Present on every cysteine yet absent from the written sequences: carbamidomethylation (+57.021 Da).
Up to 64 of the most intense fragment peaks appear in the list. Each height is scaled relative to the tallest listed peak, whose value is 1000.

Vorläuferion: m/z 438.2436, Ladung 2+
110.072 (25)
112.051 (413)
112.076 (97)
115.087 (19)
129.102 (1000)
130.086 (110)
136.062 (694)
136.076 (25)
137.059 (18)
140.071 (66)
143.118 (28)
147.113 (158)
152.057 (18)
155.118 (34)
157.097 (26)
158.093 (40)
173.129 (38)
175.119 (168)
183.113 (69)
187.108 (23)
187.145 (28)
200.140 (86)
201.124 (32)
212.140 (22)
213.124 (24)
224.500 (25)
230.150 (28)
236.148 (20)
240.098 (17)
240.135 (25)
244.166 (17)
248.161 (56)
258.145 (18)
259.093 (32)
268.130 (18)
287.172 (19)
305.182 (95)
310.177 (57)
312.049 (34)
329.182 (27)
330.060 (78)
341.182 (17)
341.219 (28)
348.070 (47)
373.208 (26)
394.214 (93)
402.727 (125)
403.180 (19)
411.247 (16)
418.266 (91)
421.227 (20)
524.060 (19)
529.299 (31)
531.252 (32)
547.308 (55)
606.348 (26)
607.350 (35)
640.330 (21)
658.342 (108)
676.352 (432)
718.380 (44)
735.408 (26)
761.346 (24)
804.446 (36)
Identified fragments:
y1-H2O: 129.102
y1-NH3: 130.086
y1: 147.113
b2-NH3: 183.113
b2: 200.140
y4-NH3++: 201.124
y2-H2O: 230.150
y2: 248.161
y3-H2O: 287.172
y3: 305.182
b3: 329.182
y7-NH3++: 394.214
y7++: 402.727
y4: 418.266
y5-H2O: 529.299
y5: 547.308
y6-H2O: 658.342
y6: 676.352
y7: 804.446
Candidate: AKEELGTK 0.99
PTMs: none; Formula: C37H66N10O14; Share of listed intensity explained: 51%; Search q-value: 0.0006; Precursor neutral mass: 874.473 Da

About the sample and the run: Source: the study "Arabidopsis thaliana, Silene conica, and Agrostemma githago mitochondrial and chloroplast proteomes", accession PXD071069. Experimental condition: organism: Arabidopsis thaliana; strain: Col-0; material: purified chloroplasts from rosette leaves; time: about 9 weeks after sowing; medium: potting mix, short day (10 h light); extract: PreOmics iST lysis, S-trap tryptic digest. The digest was prepared with trypsin. Spectra were recorded on Q Exactive HF using HCD fragmentation.